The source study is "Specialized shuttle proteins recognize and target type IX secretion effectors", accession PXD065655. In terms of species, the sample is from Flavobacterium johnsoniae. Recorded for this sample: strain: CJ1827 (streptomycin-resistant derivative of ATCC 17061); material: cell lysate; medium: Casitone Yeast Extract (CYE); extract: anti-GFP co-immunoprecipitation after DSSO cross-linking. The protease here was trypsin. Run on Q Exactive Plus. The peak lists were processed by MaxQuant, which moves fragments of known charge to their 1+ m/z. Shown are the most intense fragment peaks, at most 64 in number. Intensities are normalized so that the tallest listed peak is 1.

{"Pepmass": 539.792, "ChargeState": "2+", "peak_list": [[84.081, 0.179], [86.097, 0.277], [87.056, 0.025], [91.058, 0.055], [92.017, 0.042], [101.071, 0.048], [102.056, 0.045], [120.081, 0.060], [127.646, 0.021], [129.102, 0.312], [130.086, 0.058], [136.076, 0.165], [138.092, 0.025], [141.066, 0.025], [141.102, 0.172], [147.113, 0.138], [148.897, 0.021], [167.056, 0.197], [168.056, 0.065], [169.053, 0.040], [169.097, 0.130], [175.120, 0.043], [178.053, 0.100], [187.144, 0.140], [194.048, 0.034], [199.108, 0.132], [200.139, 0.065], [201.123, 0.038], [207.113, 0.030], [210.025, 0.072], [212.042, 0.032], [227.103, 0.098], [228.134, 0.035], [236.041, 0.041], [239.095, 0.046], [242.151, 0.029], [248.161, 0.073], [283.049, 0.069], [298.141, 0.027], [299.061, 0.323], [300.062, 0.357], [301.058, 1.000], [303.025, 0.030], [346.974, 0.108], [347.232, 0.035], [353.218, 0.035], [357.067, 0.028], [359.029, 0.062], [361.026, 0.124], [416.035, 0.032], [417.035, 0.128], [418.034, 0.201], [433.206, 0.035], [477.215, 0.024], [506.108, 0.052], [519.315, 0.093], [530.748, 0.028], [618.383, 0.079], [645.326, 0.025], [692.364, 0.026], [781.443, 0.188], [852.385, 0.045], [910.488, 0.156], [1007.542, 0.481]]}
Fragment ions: 147.113: y1+ +K | 248.161: y2+ +T | 347.232: y3+ +V | 519.315: y5+ +AT | 618.383: y6+ +V | 781.443: y7+ +Y | 910.488: y8+ +E | 1007.542: y9+ +P | 169.097: b2+ +AP | 298.141: b3+ +E | 129.102: y1-H2O+ | 130.086: y1-NH3+ | 141.102: a2+ | 84.081: immonium K-NH3 | 102.056: immonium E | 136.076: immonium Y
Putative peptide: APEYVATVTK (prob. 0.99)
Molecular formula: C49H79N11O16
Bond coverage: 8 of 9
Order not fixed by the main ion series: A6-T7